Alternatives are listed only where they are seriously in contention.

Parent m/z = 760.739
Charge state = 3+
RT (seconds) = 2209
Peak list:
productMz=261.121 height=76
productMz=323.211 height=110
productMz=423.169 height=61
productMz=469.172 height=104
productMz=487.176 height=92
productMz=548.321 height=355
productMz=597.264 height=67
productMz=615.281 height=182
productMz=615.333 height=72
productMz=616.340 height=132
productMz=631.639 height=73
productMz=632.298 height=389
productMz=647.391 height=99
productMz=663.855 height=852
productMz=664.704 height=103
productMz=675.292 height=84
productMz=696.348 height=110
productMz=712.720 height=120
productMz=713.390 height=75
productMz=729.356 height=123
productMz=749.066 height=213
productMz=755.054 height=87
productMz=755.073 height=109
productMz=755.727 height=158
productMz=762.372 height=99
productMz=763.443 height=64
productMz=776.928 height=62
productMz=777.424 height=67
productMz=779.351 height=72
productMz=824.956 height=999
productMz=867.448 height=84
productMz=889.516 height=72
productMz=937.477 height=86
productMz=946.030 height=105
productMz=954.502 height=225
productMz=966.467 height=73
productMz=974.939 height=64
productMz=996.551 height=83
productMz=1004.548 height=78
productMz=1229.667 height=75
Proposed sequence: GSGSTNKPPKPPQDEIVPIYR
Match probability: 99%
Mods: none; Share of listed intensity explained: 70%; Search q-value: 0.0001; Precursor neutral mass: 2279.195 Da
Assigned peaks:
int KPP 323.211
b6-NH3 487.176
y4 548.321
b7-NH3 615.281
y10++ 615.333
b7 632.298
y5 647.391
y11++ 663.855
b14++ 696.348
y19+++ 712.720
b8 729.356
prec-NH3+++ 755.054
y14++ 824.956
y7 889.516
b10-NH3 937.477
y16++ 946.030
b10 954.502
y17++ 996.551
y8 1004.548
y10 1229.667

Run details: The sample was obtained from Adineta vaga. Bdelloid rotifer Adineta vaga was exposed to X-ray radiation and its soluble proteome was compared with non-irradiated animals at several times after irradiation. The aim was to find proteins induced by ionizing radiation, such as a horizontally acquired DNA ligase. Sample details: material: whole animal soluble protein extract. The digest was prepared with trypsin. Instrument | timsTOF Pro.